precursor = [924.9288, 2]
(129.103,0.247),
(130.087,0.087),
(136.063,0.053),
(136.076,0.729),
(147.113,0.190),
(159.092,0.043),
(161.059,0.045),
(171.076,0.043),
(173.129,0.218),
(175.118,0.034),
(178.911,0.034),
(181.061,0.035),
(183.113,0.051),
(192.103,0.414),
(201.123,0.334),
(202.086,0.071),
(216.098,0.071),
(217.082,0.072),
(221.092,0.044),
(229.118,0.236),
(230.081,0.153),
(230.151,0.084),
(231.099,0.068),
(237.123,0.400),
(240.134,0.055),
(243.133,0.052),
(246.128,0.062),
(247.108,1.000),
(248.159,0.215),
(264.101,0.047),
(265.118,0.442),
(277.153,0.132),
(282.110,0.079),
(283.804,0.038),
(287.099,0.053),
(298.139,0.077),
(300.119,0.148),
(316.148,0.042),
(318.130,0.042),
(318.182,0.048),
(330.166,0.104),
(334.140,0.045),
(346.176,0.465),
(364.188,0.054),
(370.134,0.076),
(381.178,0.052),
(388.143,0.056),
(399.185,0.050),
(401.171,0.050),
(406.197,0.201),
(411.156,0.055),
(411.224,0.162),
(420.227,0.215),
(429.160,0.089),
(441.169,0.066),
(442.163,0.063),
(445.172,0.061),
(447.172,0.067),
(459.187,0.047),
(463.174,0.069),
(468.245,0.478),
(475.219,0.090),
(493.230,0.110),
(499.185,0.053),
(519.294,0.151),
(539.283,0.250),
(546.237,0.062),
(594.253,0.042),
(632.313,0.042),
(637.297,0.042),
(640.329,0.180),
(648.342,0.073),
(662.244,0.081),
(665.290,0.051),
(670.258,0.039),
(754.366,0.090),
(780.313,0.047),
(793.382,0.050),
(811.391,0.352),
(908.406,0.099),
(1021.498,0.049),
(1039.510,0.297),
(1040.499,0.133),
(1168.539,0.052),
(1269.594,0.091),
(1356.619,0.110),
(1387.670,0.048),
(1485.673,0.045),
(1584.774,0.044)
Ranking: {"YTVESTEIN(deam)GNTAGYTK": 0.95}
Elemental formula: C79H121N19O32
Explained intensity: 72%
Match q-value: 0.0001
Protein: Outer membrane protein assembly factor BamA (yaeT, B4F262)
Organism: Proteus mirabilis
Observed mass: 1847.843 Da
Peak assignments:
129.10 → y1-H2O
130.09 → y1-NH3
136.08 → imm Y
147.11 → y1
173.13 → TV-CO internal
183.11 → TV-H2O internal
201.12 → TV internal
216.10 → NT internal
217.08 → ES internal
221.09 → GY internal
229.12 → VE internal
230.15 → y2-H2O
231.10 → TE internal
237.12 → a2
243.13 → EI internal
247.11 → b2-H2O
248.16 → y2
265.12 → b2
287.10 → N(deam)GN internal
298.14 → VES-H2O internal
300.12 → EST-H2O internal
316.15 → VES internal
318.13 → EST internal
330.17 → TVE internal
346.18 → b3-H2O
364.19 → b3
388.14 → N(deam)GNT internal
406.20 → y8++
411.22 → y3
447.17 → ESTE internal
468.25 → y4
475.22 → b4-H2O
493.23 → b4
539.28 → y5
640.33 → y6
754.37 → y7
793.38 → y8-H2O
811.39 → y8
908.41 → y9-H2O
1021.50 → y10-H2O
1039.51 → y10
1168.54 → y11
1269.59 → y12
1356.62 → y13
1485.67 → y14

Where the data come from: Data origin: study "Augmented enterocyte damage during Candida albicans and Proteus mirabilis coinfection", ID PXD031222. The study covers Candida albicans and Proteus mirabilis HI4320. Experimental condition: strain: HI4320; medium: KBM cell culture medium; treatment: none (unconditioned medium); time: 5 h. Proteolysis: trypsin. The experiment used Q Exactive HF as its mass spectrometer.